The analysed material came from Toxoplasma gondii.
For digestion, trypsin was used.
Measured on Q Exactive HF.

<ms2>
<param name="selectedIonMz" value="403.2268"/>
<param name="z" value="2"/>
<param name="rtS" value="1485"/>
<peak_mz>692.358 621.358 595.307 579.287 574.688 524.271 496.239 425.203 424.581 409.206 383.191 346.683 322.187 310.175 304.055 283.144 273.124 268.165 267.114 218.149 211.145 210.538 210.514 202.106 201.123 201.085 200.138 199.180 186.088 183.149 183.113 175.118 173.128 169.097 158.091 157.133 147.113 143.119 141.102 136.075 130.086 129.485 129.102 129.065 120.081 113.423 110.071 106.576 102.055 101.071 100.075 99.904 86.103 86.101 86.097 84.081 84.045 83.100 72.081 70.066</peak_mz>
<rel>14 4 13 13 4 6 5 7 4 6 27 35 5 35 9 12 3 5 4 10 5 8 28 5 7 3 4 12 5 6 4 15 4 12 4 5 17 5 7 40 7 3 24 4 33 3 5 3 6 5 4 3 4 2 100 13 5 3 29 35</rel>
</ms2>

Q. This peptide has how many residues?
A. Residue count: 7.

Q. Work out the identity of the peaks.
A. {"86.097": "immonium L/I", "136.075": "immonium Y", "70.066": "immonium P", "310.175": "y2", "346.683": "y6^2", "72.081": "immonium V", "383.191": "PAVD internal", "129.102": "y1-18", "147.113": "y1", "692.358": "y6", "595.307": "y5", "84.081": "immonium K-17", "169.097": "PA internal", "130.086": "y1-17", "425.203": "y3", "141.102": "PA-28 internal", "524.271": "y4", "183.149": "a2", "211.145": "b2", "268.165": "PAV internal"}

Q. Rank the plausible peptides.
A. LPAVDYK (confident)

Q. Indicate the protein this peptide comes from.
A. Cytochrome c1, heme protein (TGME49_246540, A0A125YTU2), residues 74 to 80.

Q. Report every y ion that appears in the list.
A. y1, y2, y3, y4, y5 and y6.